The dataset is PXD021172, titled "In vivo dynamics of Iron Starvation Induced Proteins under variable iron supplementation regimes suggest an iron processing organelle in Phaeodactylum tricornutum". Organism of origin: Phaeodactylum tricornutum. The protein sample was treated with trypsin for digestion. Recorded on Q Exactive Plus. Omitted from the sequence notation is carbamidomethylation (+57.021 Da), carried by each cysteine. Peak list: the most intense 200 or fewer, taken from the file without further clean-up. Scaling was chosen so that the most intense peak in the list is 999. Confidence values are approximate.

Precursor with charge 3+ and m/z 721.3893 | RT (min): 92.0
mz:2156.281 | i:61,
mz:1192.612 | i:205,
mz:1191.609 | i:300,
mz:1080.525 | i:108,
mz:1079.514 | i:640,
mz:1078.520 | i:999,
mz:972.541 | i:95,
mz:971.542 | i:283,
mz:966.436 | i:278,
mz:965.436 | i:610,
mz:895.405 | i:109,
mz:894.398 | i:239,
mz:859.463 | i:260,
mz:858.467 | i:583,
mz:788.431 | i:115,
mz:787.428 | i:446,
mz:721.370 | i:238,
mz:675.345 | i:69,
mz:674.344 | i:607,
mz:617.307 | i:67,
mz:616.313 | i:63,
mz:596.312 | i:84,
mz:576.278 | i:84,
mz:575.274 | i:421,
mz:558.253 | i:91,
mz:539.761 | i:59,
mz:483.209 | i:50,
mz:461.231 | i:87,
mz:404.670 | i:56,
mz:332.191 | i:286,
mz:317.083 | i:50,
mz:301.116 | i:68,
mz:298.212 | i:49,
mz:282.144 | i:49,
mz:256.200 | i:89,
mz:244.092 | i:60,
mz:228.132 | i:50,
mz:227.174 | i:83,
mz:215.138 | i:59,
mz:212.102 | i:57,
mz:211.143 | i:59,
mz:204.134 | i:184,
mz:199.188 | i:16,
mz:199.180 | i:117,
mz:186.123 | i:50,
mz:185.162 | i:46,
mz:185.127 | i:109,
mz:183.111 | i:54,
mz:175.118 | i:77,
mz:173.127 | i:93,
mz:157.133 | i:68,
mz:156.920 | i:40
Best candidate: KGLMDAYDALILAIVNEGAGK, probability 0.99
Formula: C96H160N24O30S
Precursor error: +0.4 ppm
Backbone bonds with an ion: 13 of 20
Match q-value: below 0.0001
Source protein: Uncharacterized protein (PTTT1_LOCUS6283, A0A8J9X0Y9)
Location: 177-197
Observed mass: 2161.146 Da
Peak labels: 157.13 (internal-AL-CO), 185.13 (internal-AL), 186.12 (b2), 199.18 (internal-LI-CO), 204.13 (y2), 227.17 (internal-LI), 244.09 (internal-NE), 298.21 (internal-ALI), 301.12 (internal-NEG), 332.19 (y4), 461.23 (y5), 539.76 (b10²⁺), 558.25 (y6-NH3), 575.27 (y6), 576.28 (y6+i), 596.31 (b11²⁺), 616.31 (b6), 674.34 (y7), 675.35 (y7+i), 787.43 (y8), 788.43 (y8+i), 858.47 (y9), 859.46 (y9+i), 894.40 (b8), 895.41 (b8+i), 965.44 (b9), 966.44 (b9+i), 971.54 (y10), 972.54 (y10+i), 1078.52 (b10), 1079.51 (b10+i), 1080.53 (b10+2i), 1191.61 (b11), 1192.61 (b11+i)